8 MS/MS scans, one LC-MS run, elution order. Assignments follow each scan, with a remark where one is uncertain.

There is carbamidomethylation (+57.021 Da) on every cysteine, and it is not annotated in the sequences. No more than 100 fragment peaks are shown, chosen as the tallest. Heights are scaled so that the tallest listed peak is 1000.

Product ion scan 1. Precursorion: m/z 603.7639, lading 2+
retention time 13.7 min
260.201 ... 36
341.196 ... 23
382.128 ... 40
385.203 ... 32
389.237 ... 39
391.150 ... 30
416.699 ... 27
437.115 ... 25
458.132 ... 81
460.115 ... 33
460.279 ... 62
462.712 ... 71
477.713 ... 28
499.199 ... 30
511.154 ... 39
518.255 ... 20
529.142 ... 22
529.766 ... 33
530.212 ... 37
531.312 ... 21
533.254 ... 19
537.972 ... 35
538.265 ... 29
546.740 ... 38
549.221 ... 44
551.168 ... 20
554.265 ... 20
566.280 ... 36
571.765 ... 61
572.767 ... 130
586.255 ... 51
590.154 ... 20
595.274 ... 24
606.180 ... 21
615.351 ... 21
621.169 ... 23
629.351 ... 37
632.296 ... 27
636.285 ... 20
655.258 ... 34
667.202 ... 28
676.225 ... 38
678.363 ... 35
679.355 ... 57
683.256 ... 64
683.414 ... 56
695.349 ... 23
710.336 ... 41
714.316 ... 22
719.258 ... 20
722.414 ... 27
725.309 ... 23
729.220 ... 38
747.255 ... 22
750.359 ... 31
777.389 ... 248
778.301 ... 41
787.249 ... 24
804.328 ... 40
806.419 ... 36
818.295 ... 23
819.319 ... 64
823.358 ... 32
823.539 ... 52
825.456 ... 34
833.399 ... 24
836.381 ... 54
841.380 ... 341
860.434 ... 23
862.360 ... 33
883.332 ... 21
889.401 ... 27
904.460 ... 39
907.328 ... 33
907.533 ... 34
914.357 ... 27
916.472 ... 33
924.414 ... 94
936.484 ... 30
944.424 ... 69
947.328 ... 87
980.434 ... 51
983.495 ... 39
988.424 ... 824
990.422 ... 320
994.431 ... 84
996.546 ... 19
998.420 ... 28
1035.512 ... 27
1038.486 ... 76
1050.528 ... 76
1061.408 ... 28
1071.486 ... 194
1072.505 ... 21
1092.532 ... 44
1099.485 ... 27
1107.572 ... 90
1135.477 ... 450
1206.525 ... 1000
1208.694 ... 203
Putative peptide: unknown

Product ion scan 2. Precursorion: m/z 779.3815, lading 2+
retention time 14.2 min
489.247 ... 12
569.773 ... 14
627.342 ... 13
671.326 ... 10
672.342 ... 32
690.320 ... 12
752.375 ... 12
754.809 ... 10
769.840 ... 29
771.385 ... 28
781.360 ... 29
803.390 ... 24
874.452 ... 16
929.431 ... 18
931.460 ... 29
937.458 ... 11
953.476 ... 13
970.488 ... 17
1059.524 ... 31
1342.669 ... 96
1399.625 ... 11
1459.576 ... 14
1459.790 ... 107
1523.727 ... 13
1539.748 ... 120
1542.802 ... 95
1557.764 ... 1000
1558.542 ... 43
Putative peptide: QSPSVQGALNSQADR
How sure: 90%
Labelled peaks: 489.247 [y4]; 690.320 [y6]; 803.390 [y7]; 874.452 [y8]; 931.460 [y9]; 1059.524 [y10]; 1342.669 [y13]; 1557.764 [parent]

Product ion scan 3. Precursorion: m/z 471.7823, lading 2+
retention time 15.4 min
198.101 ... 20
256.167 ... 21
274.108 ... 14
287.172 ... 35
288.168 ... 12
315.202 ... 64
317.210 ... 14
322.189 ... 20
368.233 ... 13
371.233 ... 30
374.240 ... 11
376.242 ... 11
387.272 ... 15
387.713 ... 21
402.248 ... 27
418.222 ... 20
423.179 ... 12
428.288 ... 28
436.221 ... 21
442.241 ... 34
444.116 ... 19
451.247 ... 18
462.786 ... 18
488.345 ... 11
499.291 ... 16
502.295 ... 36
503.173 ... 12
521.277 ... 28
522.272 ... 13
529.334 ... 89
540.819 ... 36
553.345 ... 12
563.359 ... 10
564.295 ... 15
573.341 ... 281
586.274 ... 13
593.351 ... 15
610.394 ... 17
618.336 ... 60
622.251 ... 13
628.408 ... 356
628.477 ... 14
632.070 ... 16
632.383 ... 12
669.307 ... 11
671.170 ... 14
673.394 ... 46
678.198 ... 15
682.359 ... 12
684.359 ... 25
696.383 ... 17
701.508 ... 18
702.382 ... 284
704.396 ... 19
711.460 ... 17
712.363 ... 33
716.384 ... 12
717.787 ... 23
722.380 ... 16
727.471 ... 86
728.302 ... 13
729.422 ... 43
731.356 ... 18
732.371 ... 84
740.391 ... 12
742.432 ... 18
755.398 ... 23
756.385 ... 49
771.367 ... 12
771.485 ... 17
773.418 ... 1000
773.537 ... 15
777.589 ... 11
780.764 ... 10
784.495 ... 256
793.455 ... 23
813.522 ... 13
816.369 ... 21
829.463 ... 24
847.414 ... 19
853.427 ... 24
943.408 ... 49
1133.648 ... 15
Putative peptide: GTGVVTIPAK
How sure: 90%
Labelled peaks: 315.202 [y3]; 428.288 [y4]; 529.334 [y5]; 628.408 [y6]; 727.471 [y7]; 784.495 [y8]; 256.167 [y5-18^2]; 610.394 [y6-18]; 462.786 [parent-18^2]

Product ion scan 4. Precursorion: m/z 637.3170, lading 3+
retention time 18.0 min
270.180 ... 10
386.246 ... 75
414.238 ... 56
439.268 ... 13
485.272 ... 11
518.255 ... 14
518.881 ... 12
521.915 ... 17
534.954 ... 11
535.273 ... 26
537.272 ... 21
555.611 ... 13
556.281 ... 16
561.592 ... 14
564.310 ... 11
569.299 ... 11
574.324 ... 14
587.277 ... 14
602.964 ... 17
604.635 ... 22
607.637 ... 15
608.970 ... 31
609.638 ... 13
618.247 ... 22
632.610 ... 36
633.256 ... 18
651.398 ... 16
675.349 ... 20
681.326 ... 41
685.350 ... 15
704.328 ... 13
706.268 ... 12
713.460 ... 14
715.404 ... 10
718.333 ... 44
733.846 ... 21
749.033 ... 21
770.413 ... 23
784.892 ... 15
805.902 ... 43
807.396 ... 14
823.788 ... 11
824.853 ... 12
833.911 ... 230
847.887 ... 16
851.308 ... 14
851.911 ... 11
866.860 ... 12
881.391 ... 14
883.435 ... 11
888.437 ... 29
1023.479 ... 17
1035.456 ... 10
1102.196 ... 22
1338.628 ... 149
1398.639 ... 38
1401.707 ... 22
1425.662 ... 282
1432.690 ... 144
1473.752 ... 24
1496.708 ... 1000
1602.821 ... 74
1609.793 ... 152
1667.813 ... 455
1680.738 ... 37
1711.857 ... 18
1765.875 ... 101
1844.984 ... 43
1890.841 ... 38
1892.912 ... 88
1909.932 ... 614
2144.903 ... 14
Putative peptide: no peptide assigned

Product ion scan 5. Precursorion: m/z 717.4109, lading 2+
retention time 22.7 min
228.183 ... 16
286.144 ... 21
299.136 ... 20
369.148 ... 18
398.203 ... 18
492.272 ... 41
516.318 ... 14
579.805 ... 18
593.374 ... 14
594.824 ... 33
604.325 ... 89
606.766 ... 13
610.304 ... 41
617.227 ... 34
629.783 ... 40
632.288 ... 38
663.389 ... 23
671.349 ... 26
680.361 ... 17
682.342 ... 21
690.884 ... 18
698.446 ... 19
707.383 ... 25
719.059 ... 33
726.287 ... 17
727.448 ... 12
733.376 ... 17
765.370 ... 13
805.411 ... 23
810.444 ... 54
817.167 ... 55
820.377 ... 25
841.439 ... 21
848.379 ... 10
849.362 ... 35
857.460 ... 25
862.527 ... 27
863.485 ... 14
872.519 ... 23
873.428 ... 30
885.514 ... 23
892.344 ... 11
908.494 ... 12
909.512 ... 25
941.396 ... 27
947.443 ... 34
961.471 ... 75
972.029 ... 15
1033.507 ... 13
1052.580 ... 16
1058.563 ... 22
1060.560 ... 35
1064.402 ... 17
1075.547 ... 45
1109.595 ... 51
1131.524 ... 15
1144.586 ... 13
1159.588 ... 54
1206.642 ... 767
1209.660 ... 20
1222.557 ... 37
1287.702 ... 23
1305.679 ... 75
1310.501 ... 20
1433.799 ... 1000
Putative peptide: KVPGGSVTDSFLVK
How sure: 85%
Labelled peaks: 593.374 [y5]; 908.494 [y8]; 1052.580 [y10]; 1109.595 [y11]; 1206.642 [y12]; 1305.679 [y13]; 841.439 [b9]; 1075.547 [b11]; 594.824 [b12^2]; 1287.702 [b13]; 1433.799 [parent]; 299.136 [int PGGS]; 398.203 [int PGGSV]

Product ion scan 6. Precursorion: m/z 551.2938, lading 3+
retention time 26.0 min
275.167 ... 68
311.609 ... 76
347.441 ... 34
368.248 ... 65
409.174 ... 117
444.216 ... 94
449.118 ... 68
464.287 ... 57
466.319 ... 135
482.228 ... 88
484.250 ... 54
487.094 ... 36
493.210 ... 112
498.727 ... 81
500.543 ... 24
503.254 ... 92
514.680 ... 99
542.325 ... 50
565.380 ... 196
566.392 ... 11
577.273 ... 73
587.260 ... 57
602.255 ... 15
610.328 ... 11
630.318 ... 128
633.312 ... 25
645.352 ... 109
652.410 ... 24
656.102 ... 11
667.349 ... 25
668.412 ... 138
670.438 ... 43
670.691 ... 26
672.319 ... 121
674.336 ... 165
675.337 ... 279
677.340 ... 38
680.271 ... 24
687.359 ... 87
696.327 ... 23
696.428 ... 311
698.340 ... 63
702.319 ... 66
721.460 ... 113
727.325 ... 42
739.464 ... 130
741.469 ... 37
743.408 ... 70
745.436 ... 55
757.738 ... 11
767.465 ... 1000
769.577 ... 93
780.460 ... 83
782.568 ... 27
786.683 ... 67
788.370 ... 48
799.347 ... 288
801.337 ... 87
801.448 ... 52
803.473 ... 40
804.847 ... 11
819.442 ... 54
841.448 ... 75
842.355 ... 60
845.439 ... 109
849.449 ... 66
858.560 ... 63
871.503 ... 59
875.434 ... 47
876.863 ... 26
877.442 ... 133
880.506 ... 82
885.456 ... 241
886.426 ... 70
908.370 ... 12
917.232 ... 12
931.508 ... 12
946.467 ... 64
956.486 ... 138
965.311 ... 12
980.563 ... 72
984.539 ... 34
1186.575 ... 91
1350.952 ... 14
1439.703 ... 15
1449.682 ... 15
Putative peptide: RPLVVMAPNPECLR
How sure: 90%
Labelled peaks: 577.273 [y4]; 674.336 [y5]; 788.370 [y6]; 1186.575 [y10]; 466.319 [b4]; 565.380 [b5]; 696.428 [b6]; 767.465 [b7]; 739.464 [a7]

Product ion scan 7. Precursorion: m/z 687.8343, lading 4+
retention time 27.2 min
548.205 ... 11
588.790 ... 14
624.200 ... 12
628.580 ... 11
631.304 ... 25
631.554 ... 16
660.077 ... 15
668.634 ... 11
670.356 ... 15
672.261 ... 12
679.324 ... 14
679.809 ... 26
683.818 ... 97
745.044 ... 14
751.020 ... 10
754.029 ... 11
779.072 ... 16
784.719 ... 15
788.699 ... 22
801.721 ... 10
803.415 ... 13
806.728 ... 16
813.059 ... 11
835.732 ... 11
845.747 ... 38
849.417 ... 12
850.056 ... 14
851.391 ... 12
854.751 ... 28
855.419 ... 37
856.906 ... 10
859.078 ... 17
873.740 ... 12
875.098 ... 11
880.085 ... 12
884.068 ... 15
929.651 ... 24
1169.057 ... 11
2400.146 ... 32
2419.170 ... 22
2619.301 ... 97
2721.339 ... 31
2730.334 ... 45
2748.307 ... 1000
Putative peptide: unassigned

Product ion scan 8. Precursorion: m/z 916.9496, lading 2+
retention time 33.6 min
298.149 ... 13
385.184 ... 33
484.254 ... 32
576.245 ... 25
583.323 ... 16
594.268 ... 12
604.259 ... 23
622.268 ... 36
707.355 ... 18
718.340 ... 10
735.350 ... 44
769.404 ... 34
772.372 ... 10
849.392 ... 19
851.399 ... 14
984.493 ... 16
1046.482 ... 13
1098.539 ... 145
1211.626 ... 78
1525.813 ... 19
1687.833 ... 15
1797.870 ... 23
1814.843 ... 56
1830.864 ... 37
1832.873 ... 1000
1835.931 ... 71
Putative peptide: SYNAWLNCLNREHR
How sure: 60%
Labelled peaks: 984.493 [y7]; 1098.539 [y8]; 1211.626 [y9]; 622.268 [b5]; 735.350 [b6]; 849.392 [b7]; 604.259 [b5-18]; 718.340 [b6-17]; 707.355 [a6]; 1832.873 [parent]

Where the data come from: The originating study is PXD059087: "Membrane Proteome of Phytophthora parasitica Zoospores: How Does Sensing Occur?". Material from Phytophthora nicotianae was analysed. Flagella and cell bodies separated, membrane proteins enriched (Mem-PER kit), SDS-PAGE gel bands trypsin-digested, C18 desalted; nanoElute C18 Aurora column, timsTOF Pro, positive DDA-PASEF, PEAKS label-free quantification. The sample: material: zoospore flagella membrane fraction; time: zoospore stage; medium: V8 liquid medium, then 2% water agar for 7 days, zoospores released in water; extract: membrane-enriched (Mem-PER), SDS-PAGE gel band in-gel tryptic digest. The peptides come from proteins digested with trypsin. Acquired on timsTOF Pro.